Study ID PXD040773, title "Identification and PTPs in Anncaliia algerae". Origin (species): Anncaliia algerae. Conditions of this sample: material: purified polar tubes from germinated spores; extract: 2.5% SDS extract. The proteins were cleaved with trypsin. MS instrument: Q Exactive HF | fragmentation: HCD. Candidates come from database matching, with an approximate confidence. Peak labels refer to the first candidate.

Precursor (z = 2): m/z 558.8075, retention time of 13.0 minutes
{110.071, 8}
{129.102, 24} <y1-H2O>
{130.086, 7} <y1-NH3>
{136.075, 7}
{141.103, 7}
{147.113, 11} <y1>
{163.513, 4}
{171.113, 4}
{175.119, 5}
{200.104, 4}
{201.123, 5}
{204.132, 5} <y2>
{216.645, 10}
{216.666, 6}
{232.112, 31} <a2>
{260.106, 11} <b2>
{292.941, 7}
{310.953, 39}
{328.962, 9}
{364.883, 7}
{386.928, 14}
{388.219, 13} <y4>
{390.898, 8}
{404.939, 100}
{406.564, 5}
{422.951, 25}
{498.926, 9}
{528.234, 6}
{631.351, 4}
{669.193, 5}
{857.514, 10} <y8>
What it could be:
  C(cam)VVEIKPSGK (high)
Molecular formula: C48H85N13O15S
Calculated mass: 1115.6009 Da
Precursor mass error: -0.4 ppm
Explained intensity: 27%
Bond coverage: 4 of 9
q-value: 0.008
Protein: Trehalose-phosphatase (H312_02554, A0A059EZB2)
Protein positions: 644-653
Species: Anncaliia algerae